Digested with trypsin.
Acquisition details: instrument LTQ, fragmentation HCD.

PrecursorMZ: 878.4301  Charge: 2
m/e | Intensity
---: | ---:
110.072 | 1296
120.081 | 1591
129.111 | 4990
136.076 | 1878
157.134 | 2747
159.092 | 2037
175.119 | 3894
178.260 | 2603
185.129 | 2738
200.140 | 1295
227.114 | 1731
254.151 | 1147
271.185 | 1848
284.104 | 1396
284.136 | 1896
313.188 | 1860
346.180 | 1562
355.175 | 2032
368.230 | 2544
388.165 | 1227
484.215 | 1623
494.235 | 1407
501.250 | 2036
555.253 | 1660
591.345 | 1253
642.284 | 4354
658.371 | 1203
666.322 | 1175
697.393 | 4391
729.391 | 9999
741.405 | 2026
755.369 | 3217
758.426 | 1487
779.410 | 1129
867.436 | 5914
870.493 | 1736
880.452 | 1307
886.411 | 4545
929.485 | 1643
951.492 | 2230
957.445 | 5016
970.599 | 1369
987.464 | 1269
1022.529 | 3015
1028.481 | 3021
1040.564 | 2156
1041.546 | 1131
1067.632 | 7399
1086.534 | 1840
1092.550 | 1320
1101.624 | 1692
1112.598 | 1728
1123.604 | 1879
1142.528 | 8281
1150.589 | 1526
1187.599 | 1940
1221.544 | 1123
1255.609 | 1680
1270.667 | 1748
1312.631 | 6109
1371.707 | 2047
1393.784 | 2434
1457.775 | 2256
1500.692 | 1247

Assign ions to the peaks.
227.114: y2 +HA, 284.136: y3 +G, 355.175: y4 +A, 484.215: y5 +E, 555.253: y6 +A, 642.284: y7 +S, 755.369: y8 +L, 886.411: y9 +M, 957.445: y10 +A, 1028.481: y11 +A, 1142.528: y12 +N, 1255.609: y13 +I, 1312.631: y14 +G, 1500.692: y16 +GM, 185.129: b2 +AL, 313.188: b4 +AG, 501.250: b6 +MG, 157.134: a2, 388.165: internal-NAAM, 110.072: immonium H

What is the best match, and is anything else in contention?
ALAGMGINAAMLSAEAGHA [confident]